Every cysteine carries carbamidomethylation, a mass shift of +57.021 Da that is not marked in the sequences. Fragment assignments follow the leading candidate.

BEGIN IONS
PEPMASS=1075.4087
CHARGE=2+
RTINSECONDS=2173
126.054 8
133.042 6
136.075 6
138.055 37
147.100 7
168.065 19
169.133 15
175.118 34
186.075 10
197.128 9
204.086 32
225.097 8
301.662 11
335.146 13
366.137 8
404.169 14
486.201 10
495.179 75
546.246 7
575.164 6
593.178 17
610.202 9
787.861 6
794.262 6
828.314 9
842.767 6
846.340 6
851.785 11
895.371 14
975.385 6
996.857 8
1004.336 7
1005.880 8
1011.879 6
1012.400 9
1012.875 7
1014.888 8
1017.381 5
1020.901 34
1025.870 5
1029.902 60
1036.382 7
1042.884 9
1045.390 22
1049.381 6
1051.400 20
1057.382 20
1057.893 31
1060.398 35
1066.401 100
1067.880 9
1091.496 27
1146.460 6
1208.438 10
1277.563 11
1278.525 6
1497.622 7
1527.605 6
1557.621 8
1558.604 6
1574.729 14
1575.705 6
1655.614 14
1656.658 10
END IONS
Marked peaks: 1066.40 (precursor-H2O^2), 495.18 (y3), 175.12 (y1), 593.18 (y4-NH3), 169.13 (a2), 1655.61 (b14), 335.15 (y2), 851.79 (y13-NH3^2), 197.13 (b2), 610.20 (y4), 1004.34 (y7), 133.04 (imm. C(cam)), 136.08 (imm. Y), 794.26 (y12-H2O^2), 1025.87 (y16^2)
Peptide matches:
1) VPAYNSAYIECAYDCCR with a calcium ion in place of two protons (+37.947 Da); the site is not settled (0.40)
Measured neutral mass: 2148.803 Da

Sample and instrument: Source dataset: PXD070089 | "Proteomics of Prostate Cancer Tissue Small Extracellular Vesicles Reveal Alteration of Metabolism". The sample material stems from Mus musculus. sEVs isolated by ultracentrifugation with an iodixanol cushion; urea lysis, reduction and alkylation, acetone precipitation, trypsin digestion, C18 desalting; label-free LC-MS/MS on a Q Exactive HF. Recorded for this sample: material: prostate tissue small extracellular vesicles; extract: ultracentrifugation with iodixanol density cushion. The sample was digested using trypsin. The measurements used Q Exactive HF as the mass spectrometer and HCD for fragmentation.